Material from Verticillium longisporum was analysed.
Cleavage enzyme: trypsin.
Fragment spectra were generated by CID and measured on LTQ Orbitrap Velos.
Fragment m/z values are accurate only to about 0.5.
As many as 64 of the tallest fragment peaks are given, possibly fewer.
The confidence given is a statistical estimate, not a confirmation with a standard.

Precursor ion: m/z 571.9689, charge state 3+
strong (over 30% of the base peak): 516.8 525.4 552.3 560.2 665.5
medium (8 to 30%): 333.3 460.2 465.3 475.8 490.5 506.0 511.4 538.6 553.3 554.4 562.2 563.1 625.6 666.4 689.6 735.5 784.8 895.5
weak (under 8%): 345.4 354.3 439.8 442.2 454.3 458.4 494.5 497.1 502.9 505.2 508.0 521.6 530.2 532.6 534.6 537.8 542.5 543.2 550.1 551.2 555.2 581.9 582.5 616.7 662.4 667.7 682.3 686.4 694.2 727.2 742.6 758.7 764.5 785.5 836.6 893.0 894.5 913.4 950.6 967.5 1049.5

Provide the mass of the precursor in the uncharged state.
Evaluating 3 × (m/z − 1.00728) gives 1712.885 Da.

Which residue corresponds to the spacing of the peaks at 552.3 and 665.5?
A residue mass of 113.1, that of leucine or isoleucine (L/I), matches the observed gap of 113.2.

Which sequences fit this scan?
#1 GEVNHVVTNVISFGNK - secure

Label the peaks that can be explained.
333.3 y6^2+, 439.8 y8^2+, 465.3 y4, 475.8 b9^2+, 490.5 y9^2+, 525.4 b10^2+, 552.3 y5, 553.3 y5 isotope, 581.9 b11^2+, 625.6 b12^2+, 665.5 y6, 666.4 y6 isotope, 735.5 b7, 784.8 b15^2+, 836.6 b8, 950.6 b9, 1049.5 b10

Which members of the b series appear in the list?
b7, b8, b9, b10, b11, b12 and b15.

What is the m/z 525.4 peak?
That's b10^2+ at m/z 525.4, in other words the first 10 residues (GEVNHVVTNV), charge 2+.

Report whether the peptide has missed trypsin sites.
No missed cleavages.